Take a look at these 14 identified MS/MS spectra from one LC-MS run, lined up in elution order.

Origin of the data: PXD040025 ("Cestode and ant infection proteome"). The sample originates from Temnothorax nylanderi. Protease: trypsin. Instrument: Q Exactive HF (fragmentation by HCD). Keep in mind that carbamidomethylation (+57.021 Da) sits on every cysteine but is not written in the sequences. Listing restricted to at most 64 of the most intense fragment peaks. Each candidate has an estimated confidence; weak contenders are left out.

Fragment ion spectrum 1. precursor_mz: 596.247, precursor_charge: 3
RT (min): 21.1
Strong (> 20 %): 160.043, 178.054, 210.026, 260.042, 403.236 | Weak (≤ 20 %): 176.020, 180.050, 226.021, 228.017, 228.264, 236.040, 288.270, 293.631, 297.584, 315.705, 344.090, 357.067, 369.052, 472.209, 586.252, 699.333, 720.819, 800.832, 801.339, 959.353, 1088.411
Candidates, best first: {"ADCPRDEDEINCHR": "fairly high"}
Fragment annotation: 293.631: y4++, 472.209: y3, 586.252: y4, 699.333: y5, 720.819: y11++, 800.832: y12++, 801.339: y12++ M+1, 959.353: b8

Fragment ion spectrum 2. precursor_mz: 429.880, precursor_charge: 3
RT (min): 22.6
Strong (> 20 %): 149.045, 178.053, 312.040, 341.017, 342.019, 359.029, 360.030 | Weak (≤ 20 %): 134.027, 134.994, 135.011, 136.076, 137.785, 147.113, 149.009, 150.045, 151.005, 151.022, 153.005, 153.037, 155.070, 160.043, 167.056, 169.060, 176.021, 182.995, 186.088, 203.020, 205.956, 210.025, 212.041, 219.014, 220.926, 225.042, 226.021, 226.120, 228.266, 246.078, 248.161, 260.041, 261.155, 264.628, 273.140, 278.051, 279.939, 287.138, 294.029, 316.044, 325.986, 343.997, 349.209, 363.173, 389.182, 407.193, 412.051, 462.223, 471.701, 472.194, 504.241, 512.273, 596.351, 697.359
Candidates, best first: {"KYDPSGQYTTK": "fairly high"}
Fragment annotation: 136.076: immonium Y, 147.113: y1, 248.161: y2, 287.138: b5-H2O++, 349.209: y3, 389.182: b3-H2O, 407.193: b3, 504.241: b4, 512.273: y4, 697.359: y6

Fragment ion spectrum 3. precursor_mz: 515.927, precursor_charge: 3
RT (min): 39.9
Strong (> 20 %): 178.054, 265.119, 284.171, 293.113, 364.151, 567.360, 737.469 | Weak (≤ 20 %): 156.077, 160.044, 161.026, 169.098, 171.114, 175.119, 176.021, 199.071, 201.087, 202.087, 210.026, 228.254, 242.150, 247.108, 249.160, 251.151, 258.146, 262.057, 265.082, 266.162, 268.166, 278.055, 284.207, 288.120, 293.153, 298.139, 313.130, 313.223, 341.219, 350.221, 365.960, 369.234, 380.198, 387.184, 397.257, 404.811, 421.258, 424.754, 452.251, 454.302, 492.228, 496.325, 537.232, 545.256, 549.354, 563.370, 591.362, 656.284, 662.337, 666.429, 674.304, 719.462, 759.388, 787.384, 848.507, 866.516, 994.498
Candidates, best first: {"KEESAEIPAVSEEK": "fairly high"}
Fragment annotation: 258.146: b2, 380.198: y7++, 387.184: b3, 492.228: y4, 545.256: b5, 656.284: b6-H2O, 662.337: y6, 674.304: b6, 759.388: y7, 787.384: b7
Probable co-eluting peptide: YEAVAVIHK (2+), giving 284.171: y2, 293.113: b2, 364.151: b3, 397.257: y3, 496.325: y4, 567.360: y5, 666.429: y6, 737.469: y7, 866.516: y8

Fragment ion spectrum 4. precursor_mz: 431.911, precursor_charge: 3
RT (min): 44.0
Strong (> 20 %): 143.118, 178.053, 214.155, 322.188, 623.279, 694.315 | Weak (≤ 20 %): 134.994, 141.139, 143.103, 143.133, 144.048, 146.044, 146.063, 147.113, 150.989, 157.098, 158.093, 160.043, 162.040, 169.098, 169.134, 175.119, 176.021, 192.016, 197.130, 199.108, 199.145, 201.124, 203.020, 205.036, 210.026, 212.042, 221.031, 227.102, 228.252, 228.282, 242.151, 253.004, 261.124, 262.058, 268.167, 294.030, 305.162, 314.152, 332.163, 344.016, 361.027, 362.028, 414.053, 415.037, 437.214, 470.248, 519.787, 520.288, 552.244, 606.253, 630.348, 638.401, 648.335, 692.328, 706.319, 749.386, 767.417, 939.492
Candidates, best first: {"VGVVTAHPDISAK": "fairly high"}
Fragment annotation: 147.113: y1, 157.098: b2, 201.124: y2-NH3, 470.248: y9++, 519.787: y10++, 520.288: y10++ M+1, 630.348: y6, 749.386: y7-H2O, 767.417: y7, 939.492: y9

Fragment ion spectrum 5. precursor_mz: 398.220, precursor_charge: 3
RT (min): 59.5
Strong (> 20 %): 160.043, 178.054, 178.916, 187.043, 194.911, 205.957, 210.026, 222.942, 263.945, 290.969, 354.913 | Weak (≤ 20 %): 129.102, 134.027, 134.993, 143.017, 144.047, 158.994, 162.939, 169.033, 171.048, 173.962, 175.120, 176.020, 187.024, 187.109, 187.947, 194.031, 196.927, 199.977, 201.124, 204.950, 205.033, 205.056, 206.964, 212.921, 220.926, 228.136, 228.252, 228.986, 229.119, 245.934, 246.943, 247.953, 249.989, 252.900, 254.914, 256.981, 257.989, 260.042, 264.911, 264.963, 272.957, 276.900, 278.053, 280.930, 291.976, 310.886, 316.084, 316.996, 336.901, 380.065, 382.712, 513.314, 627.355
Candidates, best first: {"LDLSHNPLQR": "fairly high"}
Fragment annotation: 175.120: y1, 201.124: a2, 229.119: b2, 382.712: y6++, 513.314: y4, 627.355: y5

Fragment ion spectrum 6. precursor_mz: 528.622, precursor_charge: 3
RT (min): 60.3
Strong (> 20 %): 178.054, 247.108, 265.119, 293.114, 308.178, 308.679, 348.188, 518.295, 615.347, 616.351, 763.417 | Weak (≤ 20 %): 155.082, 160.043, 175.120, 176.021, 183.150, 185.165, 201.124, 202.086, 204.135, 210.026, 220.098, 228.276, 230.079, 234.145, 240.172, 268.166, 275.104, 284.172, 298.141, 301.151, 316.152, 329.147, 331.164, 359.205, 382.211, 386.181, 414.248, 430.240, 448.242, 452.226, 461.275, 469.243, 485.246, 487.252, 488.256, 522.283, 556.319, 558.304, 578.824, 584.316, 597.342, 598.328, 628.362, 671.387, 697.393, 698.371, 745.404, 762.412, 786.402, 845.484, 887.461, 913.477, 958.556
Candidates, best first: {"RGGDVVLTDIQAPSR": "fairly high"}
Fragment annotation: 175.120: y1, 359.205: y3, 386.181: b4, 430.240: y4, 448.242: b9-H2O++, 485.246: b5, 556.319: a6, 558.304: y5, 584.316: b6, 671.387: y6, 697.393: b7, 786.402: y7, 887.461: y8, 913.477: b9

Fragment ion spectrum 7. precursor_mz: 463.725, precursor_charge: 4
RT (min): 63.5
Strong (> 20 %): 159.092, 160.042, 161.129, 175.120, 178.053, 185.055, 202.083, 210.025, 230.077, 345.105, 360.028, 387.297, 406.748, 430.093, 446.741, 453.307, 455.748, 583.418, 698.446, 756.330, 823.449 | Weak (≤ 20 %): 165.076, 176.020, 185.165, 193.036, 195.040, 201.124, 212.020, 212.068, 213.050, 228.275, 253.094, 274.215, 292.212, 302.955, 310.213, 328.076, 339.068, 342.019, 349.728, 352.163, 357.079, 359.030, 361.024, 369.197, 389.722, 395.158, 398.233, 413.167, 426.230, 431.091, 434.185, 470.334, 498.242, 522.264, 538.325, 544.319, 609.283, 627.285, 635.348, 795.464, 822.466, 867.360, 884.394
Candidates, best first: {"LVDHVAWFQEEEGHR": "fairly high"}
Fragment annotation: 159.092: immonium W, 175.120: y1, 185.165: a2, 369.197: y3, 434.185: y7-NH3++, 498.242: y4, 609.283: y5-H2O, 627.285: y5, 635.348: b6, 756.330: y6, 867.360: y7-NH3, 884.394: y7

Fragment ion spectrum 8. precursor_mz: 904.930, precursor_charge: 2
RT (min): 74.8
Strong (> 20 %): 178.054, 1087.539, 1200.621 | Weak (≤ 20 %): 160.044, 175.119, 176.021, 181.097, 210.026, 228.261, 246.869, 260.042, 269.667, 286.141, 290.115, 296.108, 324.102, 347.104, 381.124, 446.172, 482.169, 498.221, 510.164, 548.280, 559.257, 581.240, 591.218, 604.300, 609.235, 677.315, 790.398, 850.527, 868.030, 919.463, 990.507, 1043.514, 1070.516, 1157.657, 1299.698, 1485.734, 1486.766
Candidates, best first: {"YCGEVIPAELETTGNR": "high"}
Fragment annotation: 175.119: y1, 286.141: internal GEV, 296.108: a2, 324.102: b2, 347.104: internal CGE, 381.124: b3, 446.172: internal CGEV, 482.169: a4, 510.164: b4, 548.280: y5, 581.240: a5, 591.218: b5-H2O, 609.235: b5, 677.315: y6, 790.398: y7, 919.463: y8, 1070.516: y10-NH3, 1087.539: y10, 1200.621: y11, 1299.698: y12, 1485.734: y14

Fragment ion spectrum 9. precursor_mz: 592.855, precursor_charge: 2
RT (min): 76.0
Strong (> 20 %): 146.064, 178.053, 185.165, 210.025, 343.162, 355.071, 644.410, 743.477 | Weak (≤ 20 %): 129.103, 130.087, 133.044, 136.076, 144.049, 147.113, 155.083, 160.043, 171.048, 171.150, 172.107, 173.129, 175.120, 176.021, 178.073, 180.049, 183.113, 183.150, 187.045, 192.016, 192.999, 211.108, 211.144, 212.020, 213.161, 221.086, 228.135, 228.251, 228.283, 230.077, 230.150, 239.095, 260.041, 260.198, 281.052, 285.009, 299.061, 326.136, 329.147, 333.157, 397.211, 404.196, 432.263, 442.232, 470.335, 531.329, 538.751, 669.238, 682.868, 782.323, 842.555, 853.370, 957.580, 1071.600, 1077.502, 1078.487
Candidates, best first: {"LNDVVIVSAVR": "high"}
Fragment annotation: 175.120: y1, 211.108: b2-NH3, 228.135: b2, 326.136: b3-NH3, 329.147: internal NDV, 343.162: b3, 432.263: y4, 442.232: b4, 531.329: y5, 644.410: y6, 743.477: y7, 842.555: y8, 957.580: y9

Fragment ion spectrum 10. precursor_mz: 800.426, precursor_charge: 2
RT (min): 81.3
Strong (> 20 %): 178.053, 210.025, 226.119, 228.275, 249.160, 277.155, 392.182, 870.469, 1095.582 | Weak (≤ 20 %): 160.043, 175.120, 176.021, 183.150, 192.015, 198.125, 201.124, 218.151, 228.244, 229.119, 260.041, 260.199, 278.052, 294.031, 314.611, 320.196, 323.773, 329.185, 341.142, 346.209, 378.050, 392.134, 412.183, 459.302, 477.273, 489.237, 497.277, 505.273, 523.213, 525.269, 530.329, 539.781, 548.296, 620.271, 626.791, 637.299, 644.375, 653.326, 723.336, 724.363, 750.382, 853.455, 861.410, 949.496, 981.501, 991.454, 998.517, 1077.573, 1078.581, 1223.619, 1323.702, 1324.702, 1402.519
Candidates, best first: {"YLDLPQPENAIQAK": "high"}
Fragment annotation: 198.125: internal PQ-CO, 201.124: y2-NH3, 218.151: y2, 226.119: internal PQ, 229.119: internal LD, 249.160: a2, 277.155: b2, 329.185: y3-NH3, 346.209: y3, 392.182: b3, 412.183: internal PENA, 459.302: y4, 477.273: a4, 505.273: b4, 525.269: internal PENAI, 530.329: y5, 539.781: y10-NH3++, 548.296: y10++, 637.299: internal PQPENA, 644.375: y6, 653.326: internal PENAIQ, 853.455: y8-NH3, 870.469: y8, 981.501: y9-NH3, 998.517: y9, 1077.573: y10-H2O, 1078.581: y10-H2O M+1, 1095.582: y10, 1323.702: y12, 1324.702: y12 M+1

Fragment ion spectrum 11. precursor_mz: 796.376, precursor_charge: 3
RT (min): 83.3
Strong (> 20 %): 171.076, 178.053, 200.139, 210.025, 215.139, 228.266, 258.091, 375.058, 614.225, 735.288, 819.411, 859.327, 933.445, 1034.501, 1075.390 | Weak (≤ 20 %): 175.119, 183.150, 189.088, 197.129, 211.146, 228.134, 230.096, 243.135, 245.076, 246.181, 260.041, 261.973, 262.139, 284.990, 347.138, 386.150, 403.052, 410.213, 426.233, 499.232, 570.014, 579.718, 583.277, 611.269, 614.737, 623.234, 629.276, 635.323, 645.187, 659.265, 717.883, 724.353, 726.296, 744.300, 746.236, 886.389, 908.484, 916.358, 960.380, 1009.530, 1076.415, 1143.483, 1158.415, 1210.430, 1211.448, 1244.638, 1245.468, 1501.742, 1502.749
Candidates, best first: {"NIPCQICPCPLTNPSNQFAR": "fairly high"}
Fragment annotation: 175.119: y1, 200.139: a2, 228.134: b2, 410.213: y7++, 635.323: y5, 819.411: y7, 886.389: b7, 933.445: y8, 1034.501: y9, 1143.483: b9, 1244.638: y11

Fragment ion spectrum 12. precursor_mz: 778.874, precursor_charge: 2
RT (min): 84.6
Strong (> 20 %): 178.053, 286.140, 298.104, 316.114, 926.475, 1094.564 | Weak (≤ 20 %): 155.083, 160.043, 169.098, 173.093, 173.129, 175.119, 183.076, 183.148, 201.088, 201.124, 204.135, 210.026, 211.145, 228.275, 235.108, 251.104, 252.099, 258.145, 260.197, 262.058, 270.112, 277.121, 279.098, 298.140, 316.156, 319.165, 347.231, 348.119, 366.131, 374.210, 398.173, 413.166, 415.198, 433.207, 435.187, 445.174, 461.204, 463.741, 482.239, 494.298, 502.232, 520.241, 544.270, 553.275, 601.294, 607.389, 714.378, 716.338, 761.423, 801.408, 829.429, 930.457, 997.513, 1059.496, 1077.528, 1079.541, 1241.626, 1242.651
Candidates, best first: {"EADFPAPIYASYGR": "high"}
Fragment annotation: 169.098: internal PA, 173.093: a2, 175.119: y1, 183.076: b2-H2O, 183.148: internal PI-CO, 201.088: b2, 211.145: internal PI, 235.108: internal YA, 251.104: internal SY, 298.104: b3-H2O, 316.114: b3, 374.210: internal PIY, 445.174: b4-H2O, 463.741: y8++, 482.239: y4, 553.275: y5, 716.338: y6, 829.429: y7, 926.475: y8, 997.513: y9, 1094.564: y10, 1241.626: y11

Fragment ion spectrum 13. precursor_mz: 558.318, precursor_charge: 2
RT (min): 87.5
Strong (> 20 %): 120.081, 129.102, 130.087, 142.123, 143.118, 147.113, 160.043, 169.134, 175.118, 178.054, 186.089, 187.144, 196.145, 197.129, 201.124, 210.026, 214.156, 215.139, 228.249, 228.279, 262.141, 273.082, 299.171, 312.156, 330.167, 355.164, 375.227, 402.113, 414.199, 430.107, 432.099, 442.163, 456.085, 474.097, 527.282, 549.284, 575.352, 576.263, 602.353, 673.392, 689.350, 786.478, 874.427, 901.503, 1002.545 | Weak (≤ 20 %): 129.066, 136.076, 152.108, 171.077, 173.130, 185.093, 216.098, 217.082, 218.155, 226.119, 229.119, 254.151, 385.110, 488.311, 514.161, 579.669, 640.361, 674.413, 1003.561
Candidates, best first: {"LTDIANLLDK": "high"}
Fragment annotation: 129.102: y1-H2O, 130.087: y1-NH3, 147.113: y1, 187.144: a2, 197.129: b2-H2O, 215.139: b2, 262.141: y2, 299.171: internal IAN, 312.156: b3-H2O, 330.167: b3, 375.227: y3, 414.199: internal DIAN, 488.311: y4, 602.353: y5, 673.392: y6, 786.478: y7, 901.503: y8, 1002.545: y9

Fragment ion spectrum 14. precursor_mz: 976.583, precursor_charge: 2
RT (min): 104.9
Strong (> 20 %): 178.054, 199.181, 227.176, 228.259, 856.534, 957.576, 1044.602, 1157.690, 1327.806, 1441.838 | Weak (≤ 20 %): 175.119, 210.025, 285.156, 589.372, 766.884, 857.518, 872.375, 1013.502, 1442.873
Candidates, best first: {"LIVGQNGILSTPAVSTIIR": "high"}
Fragment annotation: 175.119: y1, 199.181: a2, 227.176: b2, 285.156: internal VGQ, 589.372: y5, 856.534: y8, 957.576: y9, 1044.602: y10, 1157.690: y11, 1327.806: y13, 1441.838: y14